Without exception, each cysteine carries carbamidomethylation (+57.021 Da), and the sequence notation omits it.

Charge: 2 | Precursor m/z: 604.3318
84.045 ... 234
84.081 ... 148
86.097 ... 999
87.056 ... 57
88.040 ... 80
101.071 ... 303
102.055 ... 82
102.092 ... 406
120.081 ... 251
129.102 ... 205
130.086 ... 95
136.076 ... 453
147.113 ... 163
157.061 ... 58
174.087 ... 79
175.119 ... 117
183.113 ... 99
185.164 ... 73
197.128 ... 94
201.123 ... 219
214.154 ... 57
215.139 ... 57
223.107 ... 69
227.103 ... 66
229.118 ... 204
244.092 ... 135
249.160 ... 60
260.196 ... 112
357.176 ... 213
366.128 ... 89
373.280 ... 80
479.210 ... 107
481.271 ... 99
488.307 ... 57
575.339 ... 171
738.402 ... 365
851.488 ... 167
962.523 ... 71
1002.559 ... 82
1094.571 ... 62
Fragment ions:
- 84.045: immonium Q-NH3
- 84.081: immonium K-NH3
- 86.097: immonium L/I
- 88.040: immonium D
- 101.071: immonium Q
- 129.102: y1-H2O
- 130.086: y1-NH3
- 136.076: immonium Y
- 147.113: y1
- 201.123: a2
- 229.118: b2
- 244.092: int(DQ)
- 260.196: y2
- 357.176: b3
- 366.128: int(YSD)
- 373.280: y3
- 479.210: int(IYSD)
- 481.271: y8-H2O^2
- 488.307: y4
- 575.339: y5
- 738.402: y6
- 851.488: y7
- 962.523: y8-NH3
- 1094.571: y9
Peptide call: LDQIYSDLLK
Conf.: very strong, 99%
Not ruled out: none close
Matched intensity: 74%; Bond coverage: 9 of 9; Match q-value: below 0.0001; Source protein: Envoplakin (evplb, A0AC58J0P1); Protein's organism: Danio rerio

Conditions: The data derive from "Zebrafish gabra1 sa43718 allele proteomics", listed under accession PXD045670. In terms of species, the sample is from Danio rerio. TCA precipitation, PreOmics iST tryptic digestion, C18 nanoLC (180 min gradient), Q Exactive Plus DDA top10 positive mode, label-free spectral counts. Digestion was done with trypsin.